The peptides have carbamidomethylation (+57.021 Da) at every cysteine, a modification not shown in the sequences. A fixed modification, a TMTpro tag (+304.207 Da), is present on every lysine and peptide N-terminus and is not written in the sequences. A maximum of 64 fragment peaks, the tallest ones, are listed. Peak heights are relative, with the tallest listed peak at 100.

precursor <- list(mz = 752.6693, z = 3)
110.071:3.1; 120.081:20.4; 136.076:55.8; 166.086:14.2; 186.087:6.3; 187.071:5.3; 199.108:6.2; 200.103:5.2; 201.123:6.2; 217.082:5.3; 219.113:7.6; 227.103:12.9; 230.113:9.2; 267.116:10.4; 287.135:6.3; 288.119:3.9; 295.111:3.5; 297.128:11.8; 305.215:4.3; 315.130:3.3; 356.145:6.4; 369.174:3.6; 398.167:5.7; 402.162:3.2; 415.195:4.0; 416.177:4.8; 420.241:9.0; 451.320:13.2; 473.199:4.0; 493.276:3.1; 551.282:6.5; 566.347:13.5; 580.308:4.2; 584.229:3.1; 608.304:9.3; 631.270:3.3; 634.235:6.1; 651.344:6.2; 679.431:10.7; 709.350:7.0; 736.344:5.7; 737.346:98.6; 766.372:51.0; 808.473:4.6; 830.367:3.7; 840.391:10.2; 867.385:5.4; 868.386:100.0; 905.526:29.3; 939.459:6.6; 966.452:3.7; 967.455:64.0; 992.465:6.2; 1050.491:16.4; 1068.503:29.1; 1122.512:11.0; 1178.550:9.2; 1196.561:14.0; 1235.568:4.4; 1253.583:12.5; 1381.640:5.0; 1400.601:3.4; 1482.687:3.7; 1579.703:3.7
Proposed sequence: DMGEMVTQGQTDAQYMF (confidence 0.99)
PTMs: only the fixed ones
Formula: C89[13C]7H147N21[15N]2O33S3
Intensity explained: 72%
From protein: Spectrin beta chain (Sptbn1, A6JQC5)
Protein's organism: Rattus norvegicus
Precursor neutral mass: 2254.986 Da
Order not shown by the fragments: D12-Y15
Ion assignments: 120.081 [Imm-F], 136.076 [Imm-Y], 166.086 [y1+], 186.087 [int. QG], 187.071 [int. GE], 200.103 [int. AQ], 201.123 [int. VT], 217.082 [int. TD], 230.113 [int. TQ], 267.116 [int. YM-CO], 287.135 [int. TQG], 288.119 [int. TDA], 295.111 [int. YM], 297.128 [y2+], 305.215 [intact tag], 315.130 [int. DAQ], 402.162 [int. GQTD], 415.195 [int. TQGQ], 416.177 [int. QTDA], 420.241 [b1+], 551.282 [b2+], 580.308 [a3+], 608.304 [b3+], 709.350 [a4+], 737.346 [b4+], 840.391 [a5+], 868.386 [b5+], 939.459 [a6+], 967.455 [b6+], 1050.491 [b7-H2O+], 1068.503 [b7+], 1178.550 [b8-H2O+], 1196.561 [b8+], 1235.568 [b9-H2O+], 1253.583 [b9+], 1381.640 [b10+], 1482.687 [b11+], 1579.703 [b12-H2O+]

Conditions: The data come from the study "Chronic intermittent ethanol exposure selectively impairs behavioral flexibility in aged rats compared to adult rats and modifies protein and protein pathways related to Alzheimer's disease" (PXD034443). Derived from Rattus norvegicus. Sample details: material: hippocampus; time: young adult (8 weeks old at start); tmt mix: ethanol gavage and water gavage rats; fraction: 15. Digestion was done with trypsin. The instrument was Q Exactive HF.